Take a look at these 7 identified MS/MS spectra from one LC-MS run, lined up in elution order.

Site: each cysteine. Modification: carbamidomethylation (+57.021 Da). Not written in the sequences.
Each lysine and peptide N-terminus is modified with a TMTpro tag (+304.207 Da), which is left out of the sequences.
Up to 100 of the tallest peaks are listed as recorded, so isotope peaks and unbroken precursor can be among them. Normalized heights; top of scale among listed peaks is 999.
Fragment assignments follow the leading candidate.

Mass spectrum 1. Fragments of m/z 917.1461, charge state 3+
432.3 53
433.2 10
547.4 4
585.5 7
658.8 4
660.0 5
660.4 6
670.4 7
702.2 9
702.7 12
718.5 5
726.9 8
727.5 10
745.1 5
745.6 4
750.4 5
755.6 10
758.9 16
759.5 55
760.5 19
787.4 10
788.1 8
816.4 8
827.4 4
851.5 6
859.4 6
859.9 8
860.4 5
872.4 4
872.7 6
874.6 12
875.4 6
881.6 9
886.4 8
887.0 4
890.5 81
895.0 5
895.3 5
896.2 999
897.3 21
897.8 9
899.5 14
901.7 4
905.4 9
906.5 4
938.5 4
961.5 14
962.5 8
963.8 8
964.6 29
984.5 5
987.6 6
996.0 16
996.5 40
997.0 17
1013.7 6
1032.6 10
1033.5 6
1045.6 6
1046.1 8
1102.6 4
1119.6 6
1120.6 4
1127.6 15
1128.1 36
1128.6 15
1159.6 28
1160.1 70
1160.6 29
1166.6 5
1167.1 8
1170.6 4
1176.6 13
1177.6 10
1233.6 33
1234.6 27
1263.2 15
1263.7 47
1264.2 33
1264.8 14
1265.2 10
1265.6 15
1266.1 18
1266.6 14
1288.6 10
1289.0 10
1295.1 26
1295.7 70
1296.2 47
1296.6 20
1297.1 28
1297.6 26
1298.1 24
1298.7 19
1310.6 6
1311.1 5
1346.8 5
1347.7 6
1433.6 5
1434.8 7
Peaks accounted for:
y4+: 432.3
y7+ +VLD: 759.5
y13+: 1233.6
y4+ isotope: 433.2
y7+ isotope: 760.5
y13+ isotope: 1234.6
Candidate peptides:
1. NAARPAVANM[+15.9949]SLGGSASDVLDSAVR (prob. 90%)

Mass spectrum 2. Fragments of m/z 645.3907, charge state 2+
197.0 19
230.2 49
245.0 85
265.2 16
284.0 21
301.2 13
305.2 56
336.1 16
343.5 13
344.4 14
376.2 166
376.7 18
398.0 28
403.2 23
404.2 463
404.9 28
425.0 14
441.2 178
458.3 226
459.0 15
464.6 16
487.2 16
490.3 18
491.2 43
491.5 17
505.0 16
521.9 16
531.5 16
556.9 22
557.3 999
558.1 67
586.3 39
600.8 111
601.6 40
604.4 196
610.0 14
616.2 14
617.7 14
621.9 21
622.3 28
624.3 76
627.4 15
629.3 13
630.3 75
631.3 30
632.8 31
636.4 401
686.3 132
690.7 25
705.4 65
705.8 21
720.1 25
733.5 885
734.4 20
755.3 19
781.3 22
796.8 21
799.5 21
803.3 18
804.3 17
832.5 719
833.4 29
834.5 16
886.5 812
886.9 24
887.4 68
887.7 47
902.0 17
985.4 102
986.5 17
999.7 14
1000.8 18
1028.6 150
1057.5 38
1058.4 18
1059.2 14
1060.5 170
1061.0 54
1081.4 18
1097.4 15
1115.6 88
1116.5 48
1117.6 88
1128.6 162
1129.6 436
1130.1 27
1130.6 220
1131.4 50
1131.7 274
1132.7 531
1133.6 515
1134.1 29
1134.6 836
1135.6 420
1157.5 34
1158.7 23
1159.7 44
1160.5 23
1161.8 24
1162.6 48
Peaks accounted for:
y4+: 458.3
y5+ +V: 557.3
y6+ +E: 686.3
y7+ +L: 799.5
y8+ +S: 886.5
b1+ +V: 404.2
b2+ +S: 491.2
b3+ +L: 604.4
b4+ +E: 733.5
b5+ +V: 832.5
b7+ +PV: 1028.6
b8+ +S: 1115.6
y2-NH3+: 245.0
y4-NH3+: 441.2
b3-H2O+: 586.3
a1+: 376.2
a4+: 705.4
precursor-H2O++: 636.4
y5+ isotope: 558.1
b4+ isotope: 734.4
b5+ isotope: 833.4
b8+ isotope: 1116.5
Candidate peptides:
1. VSLEVPVSR (prob. 99%)

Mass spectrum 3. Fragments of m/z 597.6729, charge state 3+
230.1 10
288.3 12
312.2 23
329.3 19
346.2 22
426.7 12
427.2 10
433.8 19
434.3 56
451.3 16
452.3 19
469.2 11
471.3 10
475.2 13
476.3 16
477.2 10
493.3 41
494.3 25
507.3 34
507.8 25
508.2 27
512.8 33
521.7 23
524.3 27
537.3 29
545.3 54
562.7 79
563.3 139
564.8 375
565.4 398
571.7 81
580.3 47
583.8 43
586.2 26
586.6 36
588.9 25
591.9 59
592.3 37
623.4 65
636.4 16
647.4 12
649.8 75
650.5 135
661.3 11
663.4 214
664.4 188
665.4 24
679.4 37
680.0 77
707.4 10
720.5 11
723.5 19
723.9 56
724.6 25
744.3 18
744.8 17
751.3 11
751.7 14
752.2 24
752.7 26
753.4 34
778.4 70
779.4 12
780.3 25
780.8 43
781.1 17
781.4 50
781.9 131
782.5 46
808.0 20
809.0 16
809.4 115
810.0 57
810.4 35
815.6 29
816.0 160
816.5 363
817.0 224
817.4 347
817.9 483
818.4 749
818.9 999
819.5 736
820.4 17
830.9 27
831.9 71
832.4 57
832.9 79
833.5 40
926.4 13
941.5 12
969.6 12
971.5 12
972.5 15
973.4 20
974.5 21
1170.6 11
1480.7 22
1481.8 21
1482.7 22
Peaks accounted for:
y4+: 346.2
y5+ +F: 493.3
y6+ +V: 592.3
y7+ +A: 663.4
y8+ +D: 778.4
y10++ +KF: 679.4
b1+ +E: 434.3
b3++ +KF: 507.3
b4++ +D: 564.8
b6++ +AV: 649.8
b8++ +FG: 752.2
b10++ +GG: 809.4
y8+ isotope: 779.4
Candidate peptides:
1. EKFDAVFGGGR (prob. 90%)

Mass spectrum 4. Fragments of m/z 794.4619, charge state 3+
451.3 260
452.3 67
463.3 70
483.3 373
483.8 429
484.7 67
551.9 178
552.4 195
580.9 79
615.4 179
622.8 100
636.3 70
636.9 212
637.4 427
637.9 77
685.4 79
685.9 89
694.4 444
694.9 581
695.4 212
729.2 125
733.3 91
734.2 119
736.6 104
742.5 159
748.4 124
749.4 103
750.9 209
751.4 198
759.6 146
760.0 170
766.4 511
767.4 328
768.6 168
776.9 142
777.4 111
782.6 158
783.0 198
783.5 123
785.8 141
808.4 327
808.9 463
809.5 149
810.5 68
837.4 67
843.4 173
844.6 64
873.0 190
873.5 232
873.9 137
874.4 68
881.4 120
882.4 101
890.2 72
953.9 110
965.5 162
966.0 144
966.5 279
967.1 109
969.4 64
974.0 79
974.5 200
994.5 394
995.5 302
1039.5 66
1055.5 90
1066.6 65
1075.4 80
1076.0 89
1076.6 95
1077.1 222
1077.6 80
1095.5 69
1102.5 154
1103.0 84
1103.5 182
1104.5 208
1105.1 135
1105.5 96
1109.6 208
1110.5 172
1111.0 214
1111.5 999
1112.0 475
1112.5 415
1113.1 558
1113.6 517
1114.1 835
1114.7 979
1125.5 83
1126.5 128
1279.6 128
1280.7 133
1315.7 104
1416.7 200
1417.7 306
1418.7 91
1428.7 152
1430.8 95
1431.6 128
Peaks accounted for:
y1+ +K: 451.3
y2+ +W: 637.4
y3+ +E: 766.4
y4+ +D: 881.4
y5+ +L: 994.5
y6+ +D: 1109.6
y8+ +GI: 1279.6
y9+ +H: 1416.7
b3++ +LKD: 483.8
b4++ +H: 551.9
b6++ +GI: 636.9
b7++ +D: 694.9
b8++ +L: 750.9
b9++ +D: 808.9
b10++ +E: 873.5
b11++ +W: 966.5
y3-H2O+: 748.4
b7-H2O++: 685.4
y1+ isotope: 452.3
y3+ isotope: 767.4
y5+ isotope: 995.5
y6+ isotope: 1110.5
Candidate peptides:
1. LKDHGIDLDEWK (prob. 99%)

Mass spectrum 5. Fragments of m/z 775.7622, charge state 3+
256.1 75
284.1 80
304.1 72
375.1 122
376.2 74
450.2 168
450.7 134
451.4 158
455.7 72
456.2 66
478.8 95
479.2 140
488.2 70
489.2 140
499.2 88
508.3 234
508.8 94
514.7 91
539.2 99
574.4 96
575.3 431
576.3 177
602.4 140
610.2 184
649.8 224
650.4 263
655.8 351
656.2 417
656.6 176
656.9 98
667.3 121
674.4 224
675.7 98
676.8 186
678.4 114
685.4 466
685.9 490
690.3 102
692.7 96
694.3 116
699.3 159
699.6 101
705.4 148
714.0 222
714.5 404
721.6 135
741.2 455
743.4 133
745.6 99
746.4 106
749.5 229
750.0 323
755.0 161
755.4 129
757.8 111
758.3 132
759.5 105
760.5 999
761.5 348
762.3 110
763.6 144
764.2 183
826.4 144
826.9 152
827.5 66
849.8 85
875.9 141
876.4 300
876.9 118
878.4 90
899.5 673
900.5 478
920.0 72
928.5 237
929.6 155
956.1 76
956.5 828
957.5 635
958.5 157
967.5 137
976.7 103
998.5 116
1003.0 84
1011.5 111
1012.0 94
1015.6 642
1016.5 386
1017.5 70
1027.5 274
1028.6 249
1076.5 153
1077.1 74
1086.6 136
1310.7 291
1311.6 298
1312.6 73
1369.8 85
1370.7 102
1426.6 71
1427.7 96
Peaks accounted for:
y2+ +ER: 304.1
y3+ +A: 375.1
y4+ +L: 488.2
y5+ +S: 575.3
y6+ +V: 674.4
y9+ +PGA: 899.5
y9++: 450.2
y10+ +G: 956.5
y10++: 478.8
y11+ +A: 1027.5
y11++: 514.7
y14+ +PDA: 1310.7
y14++: 656.2
y15++ +S: 699.3
b2+ +AL: 489.2
b3+ +L: 602.4
b5+ +GT: 760.5
b7+ +PA: 928.5
b8+ +S: 1015.6
b11++ +PDA: 650.4
b12+ +A: 1369.8
b12++: 685.4
b13+ +G: 1426.6
b13++: 714.0
b16++ +PGA: 826.9
b17++ +V: 876.4
b20++ +SLA: 1011.5
a3+: 574.4
y5+ isotope: 576.3
b5+ isotope: 761.5
y9+ isotope: 900.5
b7+ isotope: 929.6
y10+ isotope: 957.5
b8+ isotope: 1016.5
y14+ isotope: 1311.6
Candidate peptides:
1. ALLGTPASPDAAGPGAVSLAER (prob. 99%)

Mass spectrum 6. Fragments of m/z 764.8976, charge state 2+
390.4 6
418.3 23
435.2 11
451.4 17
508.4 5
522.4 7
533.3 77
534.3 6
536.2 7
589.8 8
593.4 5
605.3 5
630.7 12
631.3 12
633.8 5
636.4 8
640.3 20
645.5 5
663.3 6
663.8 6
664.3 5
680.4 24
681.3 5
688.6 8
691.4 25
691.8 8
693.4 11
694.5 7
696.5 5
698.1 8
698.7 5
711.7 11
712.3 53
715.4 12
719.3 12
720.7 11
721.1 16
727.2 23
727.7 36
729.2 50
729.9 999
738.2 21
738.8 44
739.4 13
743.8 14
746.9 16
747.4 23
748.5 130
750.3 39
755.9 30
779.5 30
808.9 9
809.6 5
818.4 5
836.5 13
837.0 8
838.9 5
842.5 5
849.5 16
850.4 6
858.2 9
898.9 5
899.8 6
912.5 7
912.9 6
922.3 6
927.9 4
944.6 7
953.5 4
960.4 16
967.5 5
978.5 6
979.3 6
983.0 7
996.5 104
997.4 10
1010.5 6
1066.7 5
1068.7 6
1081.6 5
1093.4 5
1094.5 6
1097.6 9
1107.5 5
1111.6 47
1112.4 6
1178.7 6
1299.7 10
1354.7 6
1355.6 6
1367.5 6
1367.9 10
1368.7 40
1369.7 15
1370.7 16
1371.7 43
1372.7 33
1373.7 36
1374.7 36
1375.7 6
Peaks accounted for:
y7+: 750.3
y9+ +FV: 996.5
y10+ +D: 1111.6
b1+ +I: 418.3
b2+ +D: 533.3
b3+ +F: 680.4
b4+ +V: 779.5
precursor-H2O++: 755.9
b2+ isotope: 534.3
b3+ isotope: 681.3
y9+ isotope: 997.4
y10+ isotope: 1112.4
Candidate peptides:
1. IDFVGPCFGGR (prob. 90%)

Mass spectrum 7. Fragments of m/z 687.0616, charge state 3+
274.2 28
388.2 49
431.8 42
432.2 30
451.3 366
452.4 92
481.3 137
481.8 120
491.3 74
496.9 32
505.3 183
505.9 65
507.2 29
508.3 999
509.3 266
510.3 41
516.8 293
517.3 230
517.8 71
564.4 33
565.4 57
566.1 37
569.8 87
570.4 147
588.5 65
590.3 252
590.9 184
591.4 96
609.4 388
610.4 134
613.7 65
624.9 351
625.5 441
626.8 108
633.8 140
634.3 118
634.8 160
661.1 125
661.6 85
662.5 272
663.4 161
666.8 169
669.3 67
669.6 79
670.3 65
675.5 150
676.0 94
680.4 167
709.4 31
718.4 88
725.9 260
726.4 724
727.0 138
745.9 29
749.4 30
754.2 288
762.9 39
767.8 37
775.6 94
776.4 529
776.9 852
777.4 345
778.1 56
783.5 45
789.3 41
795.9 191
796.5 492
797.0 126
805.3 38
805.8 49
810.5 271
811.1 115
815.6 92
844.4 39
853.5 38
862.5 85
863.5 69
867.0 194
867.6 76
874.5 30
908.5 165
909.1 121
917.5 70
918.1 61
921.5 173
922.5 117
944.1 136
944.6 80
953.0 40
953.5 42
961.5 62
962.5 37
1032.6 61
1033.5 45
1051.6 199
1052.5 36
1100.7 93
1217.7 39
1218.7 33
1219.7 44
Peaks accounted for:
y1+ +K: 451.3
y2+ +G: 508.3
y3+ +T: 609.4
y4+ +A: 680.4
b5+: 749.4
b6+ +I: 862.5
b7+ +V: 961.5
b7++: 481.3
b8+ +A: 1032.6
b8++: 516.8
b10++ +FS: 633.8
b12++ +LA: 725.9
b13++ +T: 776.9
y2-NH3+: 491.3
y4-H2O+: 662.5
y5-H2O+: 775.6
b6-H2O+: 844.4
b10-H2O++: 624.9
b14-H2O++: 795.9
b9++ or y9-H2O++: 590.3
y1+ isotope: 452.4
y2+ isotope: 509.3
y3+ isotope: 610.4
b7+ isotope: 962.5
b8+ isotope: 1033.5
Candidate peptides:
1. SGGNEIVAFSLATGK (prob. 99%)

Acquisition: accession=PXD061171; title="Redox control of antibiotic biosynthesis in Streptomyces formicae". The sample comes from Streptomyces formicae. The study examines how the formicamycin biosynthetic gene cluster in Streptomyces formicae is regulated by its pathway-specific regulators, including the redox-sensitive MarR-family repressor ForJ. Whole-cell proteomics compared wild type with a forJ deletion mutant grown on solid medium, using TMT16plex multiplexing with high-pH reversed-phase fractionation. Conditions of this sample: material: whole-cell biomass; medium: SFM agar; time: 5 days growth. Protein cleavage by trypsin. MS instrument: Orbitrap Eclipse | fragmentation: CID. Fragment masses are of low resolution, good to about 0.5 m/z.